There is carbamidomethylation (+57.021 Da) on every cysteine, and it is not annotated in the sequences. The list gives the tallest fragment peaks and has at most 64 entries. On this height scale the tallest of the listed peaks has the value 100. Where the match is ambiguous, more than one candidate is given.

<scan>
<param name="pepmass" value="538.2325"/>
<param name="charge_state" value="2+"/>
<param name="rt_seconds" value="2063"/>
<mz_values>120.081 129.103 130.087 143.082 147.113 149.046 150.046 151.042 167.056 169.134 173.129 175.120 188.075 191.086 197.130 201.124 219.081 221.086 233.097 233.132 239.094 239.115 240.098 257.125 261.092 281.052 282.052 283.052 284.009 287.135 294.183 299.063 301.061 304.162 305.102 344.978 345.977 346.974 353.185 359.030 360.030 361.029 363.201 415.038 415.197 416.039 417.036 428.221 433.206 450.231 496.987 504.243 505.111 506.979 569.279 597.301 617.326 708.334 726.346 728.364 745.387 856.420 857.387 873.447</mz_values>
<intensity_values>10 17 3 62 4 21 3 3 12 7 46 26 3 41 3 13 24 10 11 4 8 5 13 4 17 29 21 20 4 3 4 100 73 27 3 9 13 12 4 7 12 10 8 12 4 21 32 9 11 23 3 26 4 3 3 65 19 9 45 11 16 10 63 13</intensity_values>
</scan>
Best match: SMMEFSSTR - 99%
Formula: C43H70N12O16S2 | Precursor error: +2.8 ppm | Matched intensity: 29% | Bonds covered: 6 of 8 | Residues whose order the peaks leave open: S1-M2, S7-T8
Labelled peaks:
| m/z | ion |
|---|---|
| 120.081 | imm F |
| 175.120 | y1 |
| 191.086 | a2 |
| 219.081 | b2 |
| 363.201 | y3 |
| 433.206 | y4-NH3 |
| 450.231 | y4 |
| 597.301 | y5 |
| 708.334 | y6-H2O |
| 726.346 | y6 |
| 857.387 | y7 |

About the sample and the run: The sample material stems from Homo sapiens. Digest: trypsin. Dissociation method: HCD.